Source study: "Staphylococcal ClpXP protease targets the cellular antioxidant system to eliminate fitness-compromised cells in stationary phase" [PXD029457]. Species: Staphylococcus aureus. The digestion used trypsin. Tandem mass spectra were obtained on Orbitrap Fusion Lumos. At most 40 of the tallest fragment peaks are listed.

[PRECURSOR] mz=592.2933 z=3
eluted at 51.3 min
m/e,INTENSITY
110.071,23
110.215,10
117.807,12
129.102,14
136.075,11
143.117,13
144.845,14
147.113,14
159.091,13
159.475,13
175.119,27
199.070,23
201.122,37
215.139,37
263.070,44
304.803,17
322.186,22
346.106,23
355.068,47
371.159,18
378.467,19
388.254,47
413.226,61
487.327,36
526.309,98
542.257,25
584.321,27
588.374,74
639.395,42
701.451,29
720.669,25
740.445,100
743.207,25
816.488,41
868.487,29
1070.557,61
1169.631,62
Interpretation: M[Oxidation]DTLEVDSQTLLTHR
Estimated confidence: almost certain
Next best: none found
Modified residues: oxidation on M1; Formula: C73H123N21O28S; Calculated mass: 1773.8567 Da; Precursor error: +0.8 ppm; Bond coverage: 8 of 14; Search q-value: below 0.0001; Precursor neutral mass: 1773.858 Da; Residues the ladder does not order: M1-D2, T3-E5, D7-Q9, T13-H14
Peak annotations: 110.071 immonium H | 175.119 y1 | 199.070 b2-CH4SO | 215.139 TL internal | 263.070 b2 | 346.106 b3-H2O | 413.226 y3 | 526.309 y4 | 639.395 y5 | 740.445 y6 | 1070.557 y9 | 1169.631 y10